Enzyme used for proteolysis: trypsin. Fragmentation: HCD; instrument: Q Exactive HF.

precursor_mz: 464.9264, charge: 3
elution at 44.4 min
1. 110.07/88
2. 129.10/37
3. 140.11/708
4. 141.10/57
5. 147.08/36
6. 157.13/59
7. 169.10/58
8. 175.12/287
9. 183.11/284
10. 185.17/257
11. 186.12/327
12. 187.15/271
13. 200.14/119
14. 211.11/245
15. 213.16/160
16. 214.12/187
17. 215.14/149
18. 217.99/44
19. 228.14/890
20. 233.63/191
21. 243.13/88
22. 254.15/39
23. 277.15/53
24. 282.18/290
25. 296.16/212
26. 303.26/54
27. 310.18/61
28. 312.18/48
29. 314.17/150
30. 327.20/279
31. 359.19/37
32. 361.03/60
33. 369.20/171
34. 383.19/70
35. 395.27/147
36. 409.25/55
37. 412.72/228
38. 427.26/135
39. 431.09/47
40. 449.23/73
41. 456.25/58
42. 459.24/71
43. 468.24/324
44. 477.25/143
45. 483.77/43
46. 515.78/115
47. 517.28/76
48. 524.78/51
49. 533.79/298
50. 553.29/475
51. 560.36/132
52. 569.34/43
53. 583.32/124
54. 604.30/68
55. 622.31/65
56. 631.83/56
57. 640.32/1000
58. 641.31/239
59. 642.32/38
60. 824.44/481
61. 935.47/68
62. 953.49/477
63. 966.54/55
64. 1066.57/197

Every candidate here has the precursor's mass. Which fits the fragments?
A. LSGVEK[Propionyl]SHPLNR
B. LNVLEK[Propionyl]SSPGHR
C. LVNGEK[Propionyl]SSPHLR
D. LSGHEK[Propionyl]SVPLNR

Final answer: B, LNVLEK[Propionyl]SSPGHR. In terms of matched b and y ions, the counts are 1 for A, 17 for B, 6 for C and 1 for D.

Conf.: 90%
Peaks accounted for: 110.07: immonium H, 175.12: y1+, 185.17: int VL-CO, 186.12: int NV-CO, 200.14: a2+, 211.11: b2-NH3+, 213.16: int VL, 214.12: int NV, 215.14: int LE-CO, 228.14: b2+, 233.63: y4++, 243.13: int LE, 277.15: y5++, 296.16: int EK[Propionyl]-H2O, 310.18: b3-NH3+, 312.18: y2+, 314.17: int EK[Propionyl], 327.20: b3+, 369.20: y3+, 409.25: int LEK[Propionyl]-H2O, 412.72: y7++, 427.26: int LEK[Propionyl], 449.23: y4-NH3+, 456.25: int NVLE, 468.24: y8-H2O++, 477.25: y8++, 524.78: y9-H2O++, 533.79: y9++, 553.29: y5+, 569.34: b5+, 583.32: y10++, 622.31: y6-H2O+, 631.83: y11-NH3++, 640.32: y6+, 824.44: y7+, 935.47: y8-H2O+, 953.49: y8+, 1066.57: y9+